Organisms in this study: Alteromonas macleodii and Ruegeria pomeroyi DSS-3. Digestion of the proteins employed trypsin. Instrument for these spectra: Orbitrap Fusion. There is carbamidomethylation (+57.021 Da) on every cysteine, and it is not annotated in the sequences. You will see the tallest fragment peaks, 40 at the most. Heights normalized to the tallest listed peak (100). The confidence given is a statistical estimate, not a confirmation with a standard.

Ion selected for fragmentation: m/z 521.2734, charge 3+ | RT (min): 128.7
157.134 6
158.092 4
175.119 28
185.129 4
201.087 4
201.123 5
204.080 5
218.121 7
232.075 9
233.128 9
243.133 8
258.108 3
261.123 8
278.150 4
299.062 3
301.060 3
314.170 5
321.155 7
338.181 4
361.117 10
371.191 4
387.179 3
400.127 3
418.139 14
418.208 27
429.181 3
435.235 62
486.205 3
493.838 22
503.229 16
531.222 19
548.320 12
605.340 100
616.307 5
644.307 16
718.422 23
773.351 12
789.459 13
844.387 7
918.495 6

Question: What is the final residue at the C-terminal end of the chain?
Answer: The residue is arginine (R).

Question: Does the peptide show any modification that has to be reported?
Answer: No, there is none to report.

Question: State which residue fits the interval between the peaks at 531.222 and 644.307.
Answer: The difference is 113.085, which corresponds to leucine or isoleucine (L/I), residue mass 113.084.

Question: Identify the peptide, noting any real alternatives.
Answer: CAEGILEALGIPYR (prob. 99%)

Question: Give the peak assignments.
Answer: 157.134 is internal AL-CO, 158.092 is y1-NH3, 175.119 is y1, 185.129 is internal AL, 201.087 is internal AE, 204.080 is a2, 218.121 is y3^2, 232.075 is b2, 233.128 is internal PY-CO, 243.133 is internal LE, 258.108 is internal AEG, 261.123 is internal PY, 314.170 is internal LEA, 321.155 is y2-NH3, 338.181 is y2, 361.117 is b3, 371.191 is internal AEGI, 400.127 is b4-H2O, 418.139 is b4, 418.208 is y3-NH3, 435.235 is y3, 503.229 is a5, 531.222 is b5, 548.320 is y4, 605.340 is y5, 616.307 is a6, 644.307 is b6, 718.422 is y6, 773.351 is b7, 789.459 is y7, 844.387 is b8, 918.495 is y8

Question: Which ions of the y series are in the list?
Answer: y1, y2, y3, y4, y5, y6, y7 and y8.

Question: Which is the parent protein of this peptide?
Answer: Serine--tRNA ligase (serS, Q5LR07, Ruegeria pomeroyi), residues 305 to 318.

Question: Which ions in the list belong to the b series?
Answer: b2, b3, b4, b5, b6, b7 and b8.